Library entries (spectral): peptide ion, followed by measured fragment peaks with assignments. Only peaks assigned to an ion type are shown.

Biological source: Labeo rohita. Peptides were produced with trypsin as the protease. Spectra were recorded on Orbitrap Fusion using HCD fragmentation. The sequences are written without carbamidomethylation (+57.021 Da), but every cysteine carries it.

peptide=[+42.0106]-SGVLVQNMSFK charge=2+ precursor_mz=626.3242
101.070 47 imm(Q); 102.054 27 a1+; 120.079 130 imm(F); 129.101 293 y1-H2O+; 130.085 54 y1-NH3+; 147.111 131 y1+
169.059 158 b2-H2O+; 185.163 167 int. VL-CO; 187.070 34 b2+; 213.158 69 int. VL; 228.133 45 int. VQ; 243.106 43 int. QN
258.143 503 a3+; 286.137 1000 b3+; 294.178 107 y2+; 333.118 33 int. NMS; 381.210 209 y3+; 399.220 304 b4+
498.289 52 b5+; 512.252 72 y4+; 736.334 94 y6-H2O+; 737.322 205 y6-NH3+; 754.350 413 y6+; 853.416 597 y7+
966.498 708 y8+
Confidence: secure